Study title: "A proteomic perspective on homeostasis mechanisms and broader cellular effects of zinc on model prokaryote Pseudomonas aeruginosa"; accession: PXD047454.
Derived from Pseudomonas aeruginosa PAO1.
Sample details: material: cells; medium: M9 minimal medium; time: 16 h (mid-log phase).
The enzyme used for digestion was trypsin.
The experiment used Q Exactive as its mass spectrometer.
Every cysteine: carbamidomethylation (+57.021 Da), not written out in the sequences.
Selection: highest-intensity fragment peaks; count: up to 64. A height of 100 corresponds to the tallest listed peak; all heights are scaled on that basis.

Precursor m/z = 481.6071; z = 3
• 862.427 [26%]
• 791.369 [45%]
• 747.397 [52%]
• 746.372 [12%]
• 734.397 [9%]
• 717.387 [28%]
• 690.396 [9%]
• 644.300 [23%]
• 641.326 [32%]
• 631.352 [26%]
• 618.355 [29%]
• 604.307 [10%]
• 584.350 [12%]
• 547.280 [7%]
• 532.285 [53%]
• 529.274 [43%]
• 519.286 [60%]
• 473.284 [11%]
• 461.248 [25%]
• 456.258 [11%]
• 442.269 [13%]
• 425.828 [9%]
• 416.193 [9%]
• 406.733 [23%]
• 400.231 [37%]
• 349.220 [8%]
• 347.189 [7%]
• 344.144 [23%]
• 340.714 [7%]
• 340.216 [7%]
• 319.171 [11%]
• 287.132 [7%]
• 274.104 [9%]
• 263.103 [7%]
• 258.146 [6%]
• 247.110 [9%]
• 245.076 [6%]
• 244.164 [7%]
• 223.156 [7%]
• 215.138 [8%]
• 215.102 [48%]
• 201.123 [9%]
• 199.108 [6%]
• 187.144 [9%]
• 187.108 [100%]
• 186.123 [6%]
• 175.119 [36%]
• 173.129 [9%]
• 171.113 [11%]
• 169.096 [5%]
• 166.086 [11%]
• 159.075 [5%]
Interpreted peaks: y(1) at 175.119, y(4) at 461.248, y(5) at 532.285, y(6) at 631.352, y(7) at 746.372, b(4) at 456.258, b(5) at 584.350, b(6)^2+ at 349.220, b(7)^2+ at 406.733, b(6)-H2O^2+ at 340.216, b(6)-NH3^2+ at 340.714, int(VAS) at 258.146, int(ASQ) at 287.132
Top hit: GRIEKLDVASQAR
Match probability: 99%
Modifications: none; Chemical formula: C60H107N21O20; Theoretical neutral mass: 1441.8001 Da; Explained intensity: 23%; Observed mass: 1441.799 Da; Order not shown by the fragments: G1-E4, S10-A12
Probably co-isolated: VDEVSLSGR/2 at m/z 481.25, with b(2) at 215.102, y(3) at 319.171, b(3) at 344.144, y(5) at 519.286, y(6) at 618.355, y(7) at 747.397, y(8) at 862.427